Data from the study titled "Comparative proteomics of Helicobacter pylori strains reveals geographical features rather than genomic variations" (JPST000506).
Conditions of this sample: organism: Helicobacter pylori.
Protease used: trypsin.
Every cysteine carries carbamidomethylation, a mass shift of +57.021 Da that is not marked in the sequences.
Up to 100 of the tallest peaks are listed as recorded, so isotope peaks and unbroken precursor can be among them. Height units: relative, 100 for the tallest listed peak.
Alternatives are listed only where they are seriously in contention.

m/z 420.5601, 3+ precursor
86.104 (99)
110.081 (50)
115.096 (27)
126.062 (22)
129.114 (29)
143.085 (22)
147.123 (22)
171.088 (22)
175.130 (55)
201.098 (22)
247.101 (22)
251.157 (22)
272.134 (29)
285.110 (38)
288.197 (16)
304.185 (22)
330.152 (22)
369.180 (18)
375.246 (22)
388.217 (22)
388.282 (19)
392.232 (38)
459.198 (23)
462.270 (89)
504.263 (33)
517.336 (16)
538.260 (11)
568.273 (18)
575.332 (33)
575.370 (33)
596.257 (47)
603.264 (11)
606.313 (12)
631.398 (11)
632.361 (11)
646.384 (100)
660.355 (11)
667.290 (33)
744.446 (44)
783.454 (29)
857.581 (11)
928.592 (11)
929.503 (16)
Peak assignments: y6 = 646.384 | y4 = 462.270 | b5-H2O = 596.257 | y7(2+) = 392.232 | b6-H2O = 667.290 | Imm-R = 129.114 | y7 = 783.454 | b4-H2O = 459.198
Rank 1: ESLM(+15.99)HAISSIR
Posterior probability: 0.90
Other contenders: -
PTMs: oxidation on M4
Calculated monoisotopic mass: 1258.6340 Da
Explained intensity: 31%
Bond coverage: 3 of 10
Protein match: Methionine aminopeptidase (map, Q9ZJT0)
Organism: Helicobacter pylori
Observed mass: 1258.658 Da
Residues whose order the peaks leave open: E1-M4, A6-I7, S8-R11